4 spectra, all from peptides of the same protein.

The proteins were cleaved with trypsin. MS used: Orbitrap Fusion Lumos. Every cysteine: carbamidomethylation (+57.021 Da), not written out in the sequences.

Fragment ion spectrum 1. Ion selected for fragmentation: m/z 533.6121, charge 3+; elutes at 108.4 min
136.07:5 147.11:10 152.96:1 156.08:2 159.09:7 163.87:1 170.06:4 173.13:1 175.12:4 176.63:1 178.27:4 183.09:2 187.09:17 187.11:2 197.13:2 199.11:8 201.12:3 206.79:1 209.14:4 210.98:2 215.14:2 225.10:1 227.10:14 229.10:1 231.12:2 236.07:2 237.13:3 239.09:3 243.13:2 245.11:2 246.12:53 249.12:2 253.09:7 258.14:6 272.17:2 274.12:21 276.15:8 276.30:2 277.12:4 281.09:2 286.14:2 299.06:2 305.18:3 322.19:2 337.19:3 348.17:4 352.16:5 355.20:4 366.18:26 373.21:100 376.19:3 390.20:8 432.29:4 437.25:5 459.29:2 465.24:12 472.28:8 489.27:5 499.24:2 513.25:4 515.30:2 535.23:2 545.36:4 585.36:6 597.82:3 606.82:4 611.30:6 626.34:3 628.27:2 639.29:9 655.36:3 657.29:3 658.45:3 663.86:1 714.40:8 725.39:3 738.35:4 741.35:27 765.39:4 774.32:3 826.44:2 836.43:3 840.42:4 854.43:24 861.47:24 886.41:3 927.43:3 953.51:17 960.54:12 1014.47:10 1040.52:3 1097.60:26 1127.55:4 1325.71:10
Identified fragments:
147.11	y1
276.15	y2
373.21	y3
187.11	y3^2+
472.28	y4
585.36	y5
714.40	y6
861.47	y7
960.54	y8
1097.60	y9
606.82	y10^2+
1325.71	y11
274.12	b2
639.29	b5
738.35	b6
1014.47	b8
1127.55	b9
258.14	y2-H2O
355.20	y3-H2O
597.82	y10-H2O^2+
246.12	a2
197.13	VP internal
199.11	PE-CO internal
209.14	HV-CO internal
215.14	EL-CO internal
225.10	DH-CO internal
227.10	PE internal
237.13	HV internal
243.13	EL internal
249.12	FE-CO internal
253.09	DH internal
277.12	FE internal
352.16	DHV internal
366.18	LDH internal
376.19	VFE internal
390.20	FEL internal
465.24	LDHV internal
489.27	VFEL internal
513.25	HVFE internal
159.09	imm(W)
Proposed sequence: SWLDHVFELVPEK 99%

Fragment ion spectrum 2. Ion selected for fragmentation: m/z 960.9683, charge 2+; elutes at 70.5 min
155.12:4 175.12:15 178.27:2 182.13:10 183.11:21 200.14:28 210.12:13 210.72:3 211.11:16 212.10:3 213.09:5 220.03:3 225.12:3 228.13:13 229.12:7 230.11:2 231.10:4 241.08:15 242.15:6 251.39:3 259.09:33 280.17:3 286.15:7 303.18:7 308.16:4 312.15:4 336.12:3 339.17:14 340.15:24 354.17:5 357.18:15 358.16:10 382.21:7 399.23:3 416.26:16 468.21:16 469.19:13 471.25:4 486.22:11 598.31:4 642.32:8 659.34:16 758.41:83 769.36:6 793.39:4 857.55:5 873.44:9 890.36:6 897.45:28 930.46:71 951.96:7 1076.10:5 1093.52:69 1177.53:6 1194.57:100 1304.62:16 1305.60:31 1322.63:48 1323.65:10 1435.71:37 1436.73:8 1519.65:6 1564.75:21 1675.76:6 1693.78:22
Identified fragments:
175.12	y1
303.18	y2
416.26	y3
659.34	y5
758.41	y6
873.44	y7
930.46	y8
1093.52	y9
1194.57	y10
1322.63	y11
1435.71	y12
1564.75	y13
1693.78	y14
228.13	b2
357.18	b3
486.22	b4
286.15	y2-NH3
399.23	y3-NH3
642.32	y5-NH3
1177.53	y10-NH3
1304.62	y11-H2O
1305.60	y11-NH3
210.12	b2-H2O
211.11	b2-NH3
339.17	b3-H2O
340.15	b3-NH3
468.21	b4-H2O
469.19	b4-NH3
200.14	a2
951.96	p-H2O^2+
212.10	QT-H2O internal
229.12	VE internal
230.11	QT internal
231.10	EE-CO internal
241.08	EE-H2O internal
242.15	LQ internal
259.09	EE internal
336.12	YGD internal
Proposed sequence: QVEELQTYGDVNELQR 99%

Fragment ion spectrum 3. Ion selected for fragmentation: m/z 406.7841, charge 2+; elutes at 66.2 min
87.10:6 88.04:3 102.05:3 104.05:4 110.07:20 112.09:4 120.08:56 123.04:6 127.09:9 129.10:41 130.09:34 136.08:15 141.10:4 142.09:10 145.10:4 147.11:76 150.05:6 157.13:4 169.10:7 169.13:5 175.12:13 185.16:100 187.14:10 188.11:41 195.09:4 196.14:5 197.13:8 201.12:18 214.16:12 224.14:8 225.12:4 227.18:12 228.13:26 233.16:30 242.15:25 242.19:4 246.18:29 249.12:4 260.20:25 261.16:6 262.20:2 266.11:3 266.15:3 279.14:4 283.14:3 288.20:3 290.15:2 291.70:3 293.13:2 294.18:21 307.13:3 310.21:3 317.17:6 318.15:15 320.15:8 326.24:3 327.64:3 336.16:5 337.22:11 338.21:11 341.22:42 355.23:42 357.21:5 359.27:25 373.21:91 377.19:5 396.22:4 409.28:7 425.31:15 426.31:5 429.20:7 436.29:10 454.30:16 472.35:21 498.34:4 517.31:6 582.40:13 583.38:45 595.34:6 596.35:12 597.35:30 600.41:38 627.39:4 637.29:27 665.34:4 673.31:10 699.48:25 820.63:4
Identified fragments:
147.11	y1
246.18	y2
359.27	y3
472.35	y4
600.41	y5
699.48	y6
341.22	b3
454.30	b4
129.10	y1-H2O
130.09	y1-NH3
583.38	y5-NH3
436.29	b4-H2O
185.16	a2
426.31	a4
326.24	LIV internal
355.23	QLI internal
Proposed sequence: LVQLIVK 99%

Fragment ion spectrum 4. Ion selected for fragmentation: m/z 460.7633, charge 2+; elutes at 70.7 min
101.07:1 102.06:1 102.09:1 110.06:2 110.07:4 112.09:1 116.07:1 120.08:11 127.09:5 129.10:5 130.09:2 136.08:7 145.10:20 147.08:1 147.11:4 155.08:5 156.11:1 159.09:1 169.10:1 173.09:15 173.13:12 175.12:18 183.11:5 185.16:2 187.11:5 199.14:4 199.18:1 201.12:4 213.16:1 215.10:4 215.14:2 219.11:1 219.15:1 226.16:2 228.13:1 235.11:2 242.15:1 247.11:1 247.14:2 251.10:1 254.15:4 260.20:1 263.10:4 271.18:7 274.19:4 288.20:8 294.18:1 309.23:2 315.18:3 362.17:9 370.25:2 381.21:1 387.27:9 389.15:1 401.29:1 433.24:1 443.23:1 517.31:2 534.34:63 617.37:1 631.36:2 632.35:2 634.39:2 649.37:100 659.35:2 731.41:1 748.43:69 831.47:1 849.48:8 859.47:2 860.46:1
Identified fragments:
175.12	y1
288.20	y2
387.27	y3
534.34	y4
649.37	y5
748.43	y6
849.48	y7
173.09	b2
271.18	y2-NH3
370.25	y3-NH3
517.31	y4-NH3
631.36	y5-H2O
632.35	y5-NH3
731.41	y6-NH3
831.47	y7-H2O
155.08	b2-H2O
254.15	b3-H2O
145.10	a2
173.13	TV-CO internal
183.11	TV-H2O internal
185.16	VL-CO internal
187.11	VD-CO internal
201.12	TV internal
213.16	VL internal
215.10	VD internal
219.15	FV-CO internal
235.11	DF-CO internal
247.14	FV internal
263.10	DF internal
362.17	VDF internal
112.09	imm(R-NH3)
120.08	imm(F)
Proposed sequence: ATVDFVLR 99%

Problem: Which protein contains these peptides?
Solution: Dynein heavy chain linker domain-containing protein (g.36593, A0A1B6EJZ7, Cuerna arida).

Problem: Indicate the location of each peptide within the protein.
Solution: LVQLIVK (98-104), SWLDHVFELVPEK (145-157), ATVDFVLR (183-190), QVEELQTYGDVNELQR (656-671).

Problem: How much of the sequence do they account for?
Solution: 4% coverage, from 44 of 1015 residues.